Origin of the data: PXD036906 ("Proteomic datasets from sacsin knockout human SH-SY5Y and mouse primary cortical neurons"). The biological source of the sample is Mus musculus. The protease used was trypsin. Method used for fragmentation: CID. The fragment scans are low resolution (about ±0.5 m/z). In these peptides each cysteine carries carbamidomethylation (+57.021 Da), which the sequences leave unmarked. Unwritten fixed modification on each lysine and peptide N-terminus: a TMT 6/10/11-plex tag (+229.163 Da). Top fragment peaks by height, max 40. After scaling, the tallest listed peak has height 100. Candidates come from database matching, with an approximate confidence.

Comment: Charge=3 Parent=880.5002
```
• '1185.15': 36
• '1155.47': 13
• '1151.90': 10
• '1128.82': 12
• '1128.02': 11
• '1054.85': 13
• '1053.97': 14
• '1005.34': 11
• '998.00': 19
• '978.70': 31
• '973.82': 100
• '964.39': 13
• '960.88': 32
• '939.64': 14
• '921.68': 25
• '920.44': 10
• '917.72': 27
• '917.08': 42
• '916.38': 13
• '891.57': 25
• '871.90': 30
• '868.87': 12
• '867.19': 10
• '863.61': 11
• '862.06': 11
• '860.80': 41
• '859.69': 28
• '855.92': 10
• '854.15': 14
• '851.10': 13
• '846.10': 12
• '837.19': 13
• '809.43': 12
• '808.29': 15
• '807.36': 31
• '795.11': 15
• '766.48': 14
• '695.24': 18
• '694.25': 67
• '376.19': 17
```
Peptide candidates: {"SESPEPGYVVTSSGLLLPVLLPR": "90%"}
Modified residues: only the fixed ones | Molecular formula: C118[13C]4H200N27[15N]O36 | Calculated monoisotopic mass: 2638.4785 Da | Backbone bonds with an ion: 6 of 22 | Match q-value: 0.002 | Source protein: Alsin (Als2, Q920R0) | Taxon: Mus musculus | Residues whose order the peaks leave open: S1-S3, P4-L15, P18-L20, P22-R23
Matched peaks: 694.25 -> y6; 695.24 -> y6 iso1; 766.48 -> b13-H2O 2+; 795.11 -> b14-H2O 2+; 807.36 -> y7; 808.29 -> y7 iso1; 860.80 -> b15 2+; 917.08 -> b16 2+; 920.44 -> y8; 973.82 -> b17 2+; 1053.97 -> y20 2+; 1128.02 -> b20 2+; 1185.15 -> b21 2+